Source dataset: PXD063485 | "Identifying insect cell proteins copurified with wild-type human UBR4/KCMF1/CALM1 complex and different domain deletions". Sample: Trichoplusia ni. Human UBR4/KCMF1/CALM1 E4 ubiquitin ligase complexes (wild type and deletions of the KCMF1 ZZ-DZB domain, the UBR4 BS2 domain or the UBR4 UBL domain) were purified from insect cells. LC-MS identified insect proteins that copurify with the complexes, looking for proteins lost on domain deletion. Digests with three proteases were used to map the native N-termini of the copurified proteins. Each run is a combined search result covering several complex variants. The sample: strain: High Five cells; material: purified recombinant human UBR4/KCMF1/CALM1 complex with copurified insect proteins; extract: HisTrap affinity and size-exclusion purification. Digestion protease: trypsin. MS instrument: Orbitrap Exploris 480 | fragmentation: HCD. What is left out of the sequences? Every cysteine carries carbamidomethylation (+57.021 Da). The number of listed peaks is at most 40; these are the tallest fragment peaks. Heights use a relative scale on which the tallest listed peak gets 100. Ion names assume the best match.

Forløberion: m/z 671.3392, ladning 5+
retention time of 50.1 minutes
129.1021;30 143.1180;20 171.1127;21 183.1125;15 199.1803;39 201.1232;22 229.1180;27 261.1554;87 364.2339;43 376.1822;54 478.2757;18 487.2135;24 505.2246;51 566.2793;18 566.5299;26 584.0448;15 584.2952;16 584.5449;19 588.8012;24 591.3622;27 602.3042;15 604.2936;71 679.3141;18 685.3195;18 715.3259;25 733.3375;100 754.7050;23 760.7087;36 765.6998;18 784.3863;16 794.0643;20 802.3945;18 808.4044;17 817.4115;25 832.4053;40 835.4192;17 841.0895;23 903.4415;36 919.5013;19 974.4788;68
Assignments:
* 129.1021 = y1-H2O
* 143.1180 = internal VA-CO
* 171.1127 = internal VA
* 183.1125 = internal TV-H2O
* 199.1803 = a2
* 201.1232 = internal TV
* 229.1180 = internal VE
* 261.1554 = y2
* 364.2339 = b3
* 376.1822 = y3
* 478.2757 = b4
* 487.2135 = y4-H2O
* 505.2246 = y4
* 584.2952 = b10-NH3++
* 591.3622 = b5
* 604.2936 = y5
* 715.3259 = y6-H2O
* 733.3375 = y6
* 760.7087 = b20+++
* 817.4115 = b22+++
* 832.4053 = y7
* 841.0895 = b23+++
* 903.4415 = y8
* 919.5013 = b8
* 974.4788 = y9
Proposed sequence: LIHNLVNDQHTNSDHKPTNTVAAVEVEN(+0.98)NK
Probability: 85%
Lower-ranked matches: LIHNLVNDQHTNSDHKPTNTVAAVEVENN(+0.98)K - 5%
Theoretical neutral mass: 3351.6444 Da
Intensity explained: 77%
Residues whose order the peaks leave open: L1-H3, V6-D8, Q9-T20, N29-K30